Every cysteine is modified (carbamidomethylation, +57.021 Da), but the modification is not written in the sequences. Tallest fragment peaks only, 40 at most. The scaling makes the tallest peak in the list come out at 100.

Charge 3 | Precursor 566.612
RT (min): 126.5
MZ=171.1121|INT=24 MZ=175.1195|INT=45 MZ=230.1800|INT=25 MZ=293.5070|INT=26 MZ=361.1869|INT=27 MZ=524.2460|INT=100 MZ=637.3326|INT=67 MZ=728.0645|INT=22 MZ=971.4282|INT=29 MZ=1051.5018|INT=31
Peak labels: {"175.1195": "y1", "524.2460": "y4", "637.3326": "y5", "361.1869": "b4"}
Proposed sequence: AAAFVM[Oxidation]DEPLLYGER, 90%
Mods: oxidation on M6 | Molecular formula: C76H116N18O24S | Bonds covered: 4 of 14 | Precursor neutral mass: 1696.814 Da

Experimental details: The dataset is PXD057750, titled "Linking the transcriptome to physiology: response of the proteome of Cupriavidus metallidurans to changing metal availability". Material from Cupriavidus metallidurans CH34 was analysed. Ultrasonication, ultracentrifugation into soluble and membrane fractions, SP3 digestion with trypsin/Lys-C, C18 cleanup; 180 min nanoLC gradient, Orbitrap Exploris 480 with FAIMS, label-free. Sample conditions: medium: Tris-buffered mineral salt medium with sodium gluconate. Protein cleavage by trypsin. Spectra from Orbitrap Exploris 480, fragmentation method HCD.